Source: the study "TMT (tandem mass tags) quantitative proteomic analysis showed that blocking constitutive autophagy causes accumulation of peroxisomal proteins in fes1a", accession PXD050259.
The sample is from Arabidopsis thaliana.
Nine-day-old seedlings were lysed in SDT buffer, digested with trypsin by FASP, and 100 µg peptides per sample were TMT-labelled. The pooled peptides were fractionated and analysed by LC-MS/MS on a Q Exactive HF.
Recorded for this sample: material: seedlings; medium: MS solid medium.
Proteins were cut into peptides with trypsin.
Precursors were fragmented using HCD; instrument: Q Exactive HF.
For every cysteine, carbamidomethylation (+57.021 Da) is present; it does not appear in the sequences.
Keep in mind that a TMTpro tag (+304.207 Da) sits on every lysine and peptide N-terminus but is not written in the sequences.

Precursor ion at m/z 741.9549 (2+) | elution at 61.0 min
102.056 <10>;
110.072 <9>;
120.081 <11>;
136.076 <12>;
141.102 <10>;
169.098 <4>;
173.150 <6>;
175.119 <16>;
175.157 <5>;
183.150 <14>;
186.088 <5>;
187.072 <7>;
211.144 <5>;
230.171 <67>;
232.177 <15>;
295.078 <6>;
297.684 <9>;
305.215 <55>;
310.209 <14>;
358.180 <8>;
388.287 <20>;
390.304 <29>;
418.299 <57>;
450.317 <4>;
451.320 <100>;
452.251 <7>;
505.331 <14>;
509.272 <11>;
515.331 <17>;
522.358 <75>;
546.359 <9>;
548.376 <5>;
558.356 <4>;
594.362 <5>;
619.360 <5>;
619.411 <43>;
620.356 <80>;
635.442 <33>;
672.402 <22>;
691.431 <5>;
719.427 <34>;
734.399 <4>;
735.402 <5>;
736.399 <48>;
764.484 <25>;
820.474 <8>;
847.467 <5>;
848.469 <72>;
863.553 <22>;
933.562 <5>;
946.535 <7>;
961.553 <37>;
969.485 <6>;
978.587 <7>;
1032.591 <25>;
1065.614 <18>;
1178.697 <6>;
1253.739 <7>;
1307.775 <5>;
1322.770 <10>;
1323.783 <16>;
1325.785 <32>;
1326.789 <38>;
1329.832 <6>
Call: SLDDLLAK
Assignment confidence: favoured, 65%
Runners-up: LSDDLLAK (outside chance, 25%)
The order of two neighbouring residues is in doubt.
Precursor neutral mass: 1481.895 Da
Explained peaks (first sequence): intact tag = 305.215, y(1)+ = 451.320, b(2)+ = 505.331, y(2)+ = 522.358, b(3)+ = 620.356, y(3)+ = 635.442, a(5)+ = 820.474, b(5)+ = 848.469, y(5)+ = 863.553, a(6)+ = 933.562, b(6)+ = 961.553, y(6)+ = 978.587, b(7)+ = 1032.591